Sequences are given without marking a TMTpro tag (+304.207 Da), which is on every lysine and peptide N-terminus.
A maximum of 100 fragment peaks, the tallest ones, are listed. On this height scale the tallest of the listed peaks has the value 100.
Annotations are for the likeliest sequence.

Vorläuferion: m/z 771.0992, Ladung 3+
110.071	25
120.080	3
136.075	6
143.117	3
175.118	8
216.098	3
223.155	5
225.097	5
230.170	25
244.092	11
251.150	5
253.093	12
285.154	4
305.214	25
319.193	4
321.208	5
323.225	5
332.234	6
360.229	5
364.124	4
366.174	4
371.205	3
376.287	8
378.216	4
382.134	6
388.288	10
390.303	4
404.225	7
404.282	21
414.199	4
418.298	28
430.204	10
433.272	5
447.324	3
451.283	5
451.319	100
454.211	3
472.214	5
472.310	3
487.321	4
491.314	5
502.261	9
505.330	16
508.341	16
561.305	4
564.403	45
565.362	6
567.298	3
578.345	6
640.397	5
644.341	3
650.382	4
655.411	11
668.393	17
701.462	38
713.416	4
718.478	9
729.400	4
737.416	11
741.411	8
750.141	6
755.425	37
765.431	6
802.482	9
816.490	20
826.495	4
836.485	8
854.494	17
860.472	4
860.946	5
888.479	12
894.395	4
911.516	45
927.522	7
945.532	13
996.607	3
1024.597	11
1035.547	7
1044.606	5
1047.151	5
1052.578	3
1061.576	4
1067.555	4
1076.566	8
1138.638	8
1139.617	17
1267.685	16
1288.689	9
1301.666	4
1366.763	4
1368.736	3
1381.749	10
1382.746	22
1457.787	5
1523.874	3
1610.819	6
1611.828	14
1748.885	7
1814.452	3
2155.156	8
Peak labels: {"451.319": "y1 +K", "564.403": "y2 +I", "701.462": "y3 +H", "816.490": "y4 +D", "945.532": "y5 +E", "1044.606": "y6 +V", "644.341": "y8²⁺ +NE", "1457.787": "y10 +GL", "729.400": "y10²⁺", "418.298": "b1 +L", "505.330": "b2 +S", "668.393": "b3 +Y", "755.425": "b4 +S", "854.494": "b5 +V", "911.516": "b6 +G", "1024.597": "b7 +L", "1138.638": "b8 +N", "1267.685": "b9 +E", "1366.763": "b10 +V", "1610.819": "b12 +ED", "927.522": "y5-H2O", "1382.746": "y9-H2O", "487.321": "b2-H2O", "650.382": "b3-H2O", "737.416": "b4-H2O", "836.485": "b5-H2O", "390.303": "a1", "640.397": "a3", "826.495": "a5", "996.607": "a7", "216.098": "NE-CO internal", "223.155": "HI-CO internal", "225.097": "DH-CO internal", "244.092": "NE internal", "251.150": "HI internal", "253.093": "DH internal", "285.154": "GLN internal", "364.124": "EDH-H2O internal", "366.174": "DHI internal", "382.134": "EDH internal", "414.199": "GLNE internal", "110.071": "imm H", "136.075": "imm Y", "305.214": "intact tag"}
Possible peptides: {"LSYSVGLNEVEDHIK": 0.99}
Mods: only the fixed ones | Molecular formula: C91[13C]14H169N21[15N]4O32 | Theoretical neutral mass: 2310.2717 Da | Error: +1.8 ppm | Share of listed intensity explained: 62% | Cleavages seen: 14 of 14 | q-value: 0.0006 | Protein match: Solute carrier family 12 member 3 (Slc12a3, P59158) | Position in protein: 623-637 | Protein's organism: Mus musculus | Observed mass: 2310.276 Da

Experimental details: Species of origin: Mus musculus. Sample conditions: strain: C57BL/6J; genotype: wild type; mixed in run: ages 6, 15, 24 and 30 months. Proteolytic enzyme: trypsin. Mass spectrometer used: Orbitrap Fusion Lumos.